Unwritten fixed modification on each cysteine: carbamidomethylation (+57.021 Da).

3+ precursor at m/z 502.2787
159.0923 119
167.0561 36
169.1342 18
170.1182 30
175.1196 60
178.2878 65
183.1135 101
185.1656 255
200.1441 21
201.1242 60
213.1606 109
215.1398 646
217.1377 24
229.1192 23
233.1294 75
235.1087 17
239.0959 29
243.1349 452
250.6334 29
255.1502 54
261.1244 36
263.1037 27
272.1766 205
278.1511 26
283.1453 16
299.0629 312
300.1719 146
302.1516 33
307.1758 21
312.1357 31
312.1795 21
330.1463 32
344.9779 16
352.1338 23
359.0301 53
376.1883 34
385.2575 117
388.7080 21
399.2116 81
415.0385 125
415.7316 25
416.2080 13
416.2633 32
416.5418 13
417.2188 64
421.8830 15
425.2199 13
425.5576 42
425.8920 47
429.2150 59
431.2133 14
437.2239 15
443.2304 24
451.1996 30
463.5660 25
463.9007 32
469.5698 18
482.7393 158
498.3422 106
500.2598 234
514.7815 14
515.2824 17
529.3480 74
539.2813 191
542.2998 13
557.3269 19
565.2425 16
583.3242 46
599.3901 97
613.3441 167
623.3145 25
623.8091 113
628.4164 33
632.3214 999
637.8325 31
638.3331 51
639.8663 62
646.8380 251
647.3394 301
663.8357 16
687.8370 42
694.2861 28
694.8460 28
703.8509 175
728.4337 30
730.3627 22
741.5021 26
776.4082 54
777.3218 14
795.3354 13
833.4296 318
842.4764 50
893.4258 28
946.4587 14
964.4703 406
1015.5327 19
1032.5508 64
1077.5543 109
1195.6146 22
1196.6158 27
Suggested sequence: VIPYW[Trp->Kynurenin]NETILPR, probability 75%
Identified fragments: 647.3394: y10++ isotope; 185.1656: a2; 646.8380: y10++; 159.0923: imm(W); 385.2575: y3; 213.1606: b2; 498.3422: y4; 599.3901: y5; 399.2116: y9+++; 1032.5508: y8; 175.1196: y1; 842.4764: y7; 637.8325: y10-H2O++; 728.4337: y6; 1196.6158: y9 isotope; 1195.6146: y9; 1015.5327: y8-NH3

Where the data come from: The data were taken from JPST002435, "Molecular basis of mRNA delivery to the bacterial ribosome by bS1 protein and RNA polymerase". The biological source of the sample is Escherichia coli. Recorded for this sample: fraction: peptide SEC fraction 11. Proteolysis: trypsin. MS2 spectra: HCD, acquired on Orbitrap Fusion Lumos.